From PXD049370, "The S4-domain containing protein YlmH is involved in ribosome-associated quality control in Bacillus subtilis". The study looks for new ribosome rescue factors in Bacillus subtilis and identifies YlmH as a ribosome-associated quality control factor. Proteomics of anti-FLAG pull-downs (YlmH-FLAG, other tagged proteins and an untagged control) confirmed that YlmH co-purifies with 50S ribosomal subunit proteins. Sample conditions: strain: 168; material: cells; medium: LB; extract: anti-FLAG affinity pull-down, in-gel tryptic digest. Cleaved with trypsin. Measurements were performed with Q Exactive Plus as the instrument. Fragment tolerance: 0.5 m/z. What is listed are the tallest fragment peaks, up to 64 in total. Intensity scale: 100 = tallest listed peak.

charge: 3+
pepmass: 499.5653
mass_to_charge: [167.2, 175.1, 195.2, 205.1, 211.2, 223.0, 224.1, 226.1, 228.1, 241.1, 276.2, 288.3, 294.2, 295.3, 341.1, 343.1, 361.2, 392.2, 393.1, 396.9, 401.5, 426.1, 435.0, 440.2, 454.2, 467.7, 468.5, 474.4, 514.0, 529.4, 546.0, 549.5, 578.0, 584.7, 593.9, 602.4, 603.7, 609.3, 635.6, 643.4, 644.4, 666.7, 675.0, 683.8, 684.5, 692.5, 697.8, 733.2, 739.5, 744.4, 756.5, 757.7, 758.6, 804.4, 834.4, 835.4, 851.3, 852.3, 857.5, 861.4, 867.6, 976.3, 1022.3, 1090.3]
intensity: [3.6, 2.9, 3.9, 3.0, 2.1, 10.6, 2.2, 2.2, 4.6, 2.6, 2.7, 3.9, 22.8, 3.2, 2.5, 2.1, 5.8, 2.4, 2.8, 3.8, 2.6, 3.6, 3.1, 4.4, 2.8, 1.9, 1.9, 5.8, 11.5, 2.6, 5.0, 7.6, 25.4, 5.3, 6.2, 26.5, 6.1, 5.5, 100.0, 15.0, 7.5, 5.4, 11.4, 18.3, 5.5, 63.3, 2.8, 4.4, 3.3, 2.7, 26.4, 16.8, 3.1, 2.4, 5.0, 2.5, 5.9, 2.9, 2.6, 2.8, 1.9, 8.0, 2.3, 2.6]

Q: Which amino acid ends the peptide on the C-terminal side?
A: Lysine (K)

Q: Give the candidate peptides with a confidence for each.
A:
* INDGAFSHVM(ox)DFK [0.99]

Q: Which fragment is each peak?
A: {"b2": 228.1, "y2-H2O": 276.2, "y2": 294.2, "y6 2+": 396.9, "y7 2+": 440.2, "b5-NH3": 454.2, "y8 2+": 514.0, "y10 2+": 578.0, "b11 2+": 602.4, "y11 2+": 635.6, "y12-NH3 2+ or y12-H2O 2+": 683.8, "y12 2+": 692.5}